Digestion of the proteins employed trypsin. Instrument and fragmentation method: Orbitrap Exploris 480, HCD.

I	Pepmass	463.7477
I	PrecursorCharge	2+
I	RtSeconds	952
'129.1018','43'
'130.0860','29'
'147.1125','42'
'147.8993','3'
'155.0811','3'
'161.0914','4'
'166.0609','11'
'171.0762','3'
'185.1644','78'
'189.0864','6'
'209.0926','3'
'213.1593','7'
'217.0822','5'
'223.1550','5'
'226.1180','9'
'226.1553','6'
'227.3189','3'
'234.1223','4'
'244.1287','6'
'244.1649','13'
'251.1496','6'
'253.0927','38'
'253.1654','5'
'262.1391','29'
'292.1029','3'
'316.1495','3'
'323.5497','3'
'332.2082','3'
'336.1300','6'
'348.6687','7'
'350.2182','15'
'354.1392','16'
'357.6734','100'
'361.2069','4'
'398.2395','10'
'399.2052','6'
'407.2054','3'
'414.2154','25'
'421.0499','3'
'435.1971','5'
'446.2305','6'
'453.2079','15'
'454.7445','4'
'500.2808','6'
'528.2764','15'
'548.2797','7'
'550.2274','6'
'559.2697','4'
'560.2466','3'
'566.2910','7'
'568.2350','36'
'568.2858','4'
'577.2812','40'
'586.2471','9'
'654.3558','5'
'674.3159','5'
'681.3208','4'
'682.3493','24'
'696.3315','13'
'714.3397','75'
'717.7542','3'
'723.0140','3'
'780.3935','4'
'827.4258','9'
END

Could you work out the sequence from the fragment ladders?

For the precursor at m/z 463.7477 in charge state 2+, the neutral mass is 925.481 Da.

y ladder, starting at 19.018 for water plus a proton, read from the C-terminus:
y1 147.1125: +128.0947 = K
y2 262.1391: +115.0266 = D
y3 361.2069: +99.0678 = V
y5 577.2812: +216.0743 = a gap, perhaps D + T, or E + S
y6 714.3397: +137.0585 = H
y7 827.4258: +113.0861 = L/I
Whole peptide (MH+) minus the last y ion: 99.06 = V

b-ion series, N-terminus onward, starting at 1.007 (a proton):
b2 213.1593: +212.1520 = a gap, perhaps L/I + V
b3 350.2182: +137.0589 = H
b5 566.2910: +216.0728 = a gap, perhaps D + T, or E + S
b7 780.3935: +214.1025 = a gap, perhaps D + V
Going from the last b ion to the whole peptide (MH+ minus water): 128.08 = K

Combined: VLH{216.0728}VDK. These steps give only the mass of each gap. Each L may be isoleucine.

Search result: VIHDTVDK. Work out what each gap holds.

The gap of 216.0728 is DT, calculated 216.075.
Calculated mass 925.487 Da; observed 925.481 Da.

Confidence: 98%
Fragment annotation: 147.1125 (y1 +K) | 262.1391 (y2 +D) | 361.2069 (y3 +V) | 577.2812 (y5 +DT) | 714.3397 (y6 +H) | 357.6734 (y6++) | 827.4258 (y7 +I) | 414.2154 (y7++) | 213.1593 (b2 +VI) | 350.2182 (b3 +H) | 566.2910 (b5 +DT) | 780.3935 (b7 +VD) | 129.1018 (y1-H2O) | 130.0860 (y1-NH3) | 244.1287 (y2-H2O) | 559.2697 (y5-H2O) | 696.3315 (y6-H2O) | 348.6687 (y6-H2O++) | 332.2082 (b3-H2O) | 548.2797 (b5-H2O) | 185.1644 (a2) | 454.7445 (precursor-H2O++) | 189.0864 (int DT-CO) | 217.0822 (int DT) | 223.1550 (int IH-CO) | 251.1496 (int IH) | 253.0927 (int HD) | 316.1495 (int DTV) | 336.1300 (int HDT-H2O) | 354.1392 (int HDT) | 453.2079 (int HDTV)